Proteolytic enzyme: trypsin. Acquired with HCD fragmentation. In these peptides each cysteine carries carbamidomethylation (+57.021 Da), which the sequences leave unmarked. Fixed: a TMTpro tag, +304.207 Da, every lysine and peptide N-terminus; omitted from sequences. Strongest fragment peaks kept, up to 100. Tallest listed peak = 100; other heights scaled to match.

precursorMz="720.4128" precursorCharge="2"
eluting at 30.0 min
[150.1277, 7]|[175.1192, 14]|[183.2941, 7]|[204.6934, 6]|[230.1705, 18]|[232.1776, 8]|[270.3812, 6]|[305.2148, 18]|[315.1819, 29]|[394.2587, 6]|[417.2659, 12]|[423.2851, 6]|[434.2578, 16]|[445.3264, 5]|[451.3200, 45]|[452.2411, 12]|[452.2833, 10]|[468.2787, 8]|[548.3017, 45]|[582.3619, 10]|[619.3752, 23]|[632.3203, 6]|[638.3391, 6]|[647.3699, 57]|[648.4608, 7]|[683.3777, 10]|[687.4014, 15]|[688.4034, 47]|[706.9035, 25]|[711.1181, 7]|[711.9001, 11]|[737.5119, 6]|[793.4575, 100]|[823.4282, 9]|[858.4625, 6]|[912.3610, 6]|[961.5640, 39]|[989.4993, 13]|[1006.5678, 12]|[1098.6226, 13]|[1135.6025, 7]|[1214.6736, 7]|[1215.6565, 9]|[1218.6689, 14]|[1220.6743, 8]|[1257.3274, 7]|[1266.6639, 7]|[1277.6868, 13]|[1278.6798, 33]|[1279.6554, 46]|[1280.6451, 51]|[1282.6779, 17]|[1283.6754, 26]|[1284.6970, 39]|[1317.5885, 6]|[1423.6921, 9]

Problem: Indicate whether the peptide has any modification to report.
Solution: None to report.

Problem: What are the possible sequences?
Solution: ENVPNMK, fairly confident, 90%

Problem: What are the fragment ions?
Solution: 451.3200 is y1, 582.3619 is y2, 793.4575 is y4, 1006.5678 is y6, 434.2578 is b1, 548.3017 is b2, 647.3699 is b3, 858.4625 is b5, 989.4993 is b6, 619.3752 is a3, 711.9001 is parent-NH3²⁺, 305.2148 is whole tag

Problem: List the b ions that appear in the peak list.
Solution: b1, b2, b3, b5 and b6.

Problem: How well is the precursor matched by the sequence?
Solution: The calculated m/z is 720.4122, so the error is +0.8 ppm.

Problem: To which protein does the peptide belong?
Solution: Transforming growth factor beta receptor type 3 (Tgfbr3, O88393), residues 760 to 766.

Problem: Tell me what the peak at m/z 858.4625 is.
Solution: m/z: 858.4625 | Ion: b5 | Description: the first 5 residues (ENVPN), charge 1+